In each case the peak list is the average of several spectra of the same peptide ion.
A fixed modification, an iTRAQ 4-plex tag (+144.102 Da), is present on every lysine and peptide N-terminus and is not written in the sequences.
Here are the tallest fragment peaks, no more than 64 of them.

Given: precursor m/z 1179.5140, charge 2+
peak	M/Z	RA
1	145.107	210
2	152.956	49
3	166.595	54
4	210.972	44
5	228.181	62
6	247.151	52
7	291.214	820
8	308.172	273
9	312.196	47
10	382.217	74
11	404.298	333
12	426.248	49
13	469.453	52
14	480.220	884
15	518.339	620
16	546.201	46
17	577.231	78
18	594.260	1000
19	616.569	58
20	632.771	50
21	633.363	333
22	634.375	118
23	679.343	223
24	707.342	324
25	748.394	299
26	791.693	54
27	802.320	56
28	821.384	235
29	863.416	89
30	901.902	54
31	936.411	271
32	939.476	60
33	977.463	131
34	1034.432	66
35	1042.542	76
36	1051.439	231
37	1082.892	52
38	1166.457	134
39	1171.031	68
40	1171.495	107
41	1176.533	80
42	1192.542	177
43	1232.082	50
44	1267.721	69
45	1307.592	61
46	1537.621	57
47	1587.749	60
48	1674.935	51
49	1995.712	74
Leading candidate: YGDNINDDDNTNDDDNIK - firm
Molecular formula: C89[13C]6H144N26[15N]2O42
Matched intensity: 82%
Bonds covered: 15 of 17
Annotation: {"intact tag": 145.107, "y1+": 291.214, "b1+": 308.172, "y2+": 404.298, "b3+": 480.220, "y3+": 518.339, "b4-NH3+": 577.231, "b4+": 594.260, "y4+": 633.363, "y4+ iso1": 634.375, "a5+": 679.343, "b5+": 707.342, "y5+": 748.394, "b6+": 821.384, "y6+": 863.416, "b7+": 936.411, "y7+": 977.463, "b8-NH3+": 1034.432, "b8+": 1051.439, "b9+": 1166.457, "y9+": 1192.542, "y10+": 1307.592, "y12+": 1537.621}

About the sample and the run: Organism: Plasmodium falciparum. Peptide fragmentation: HCD.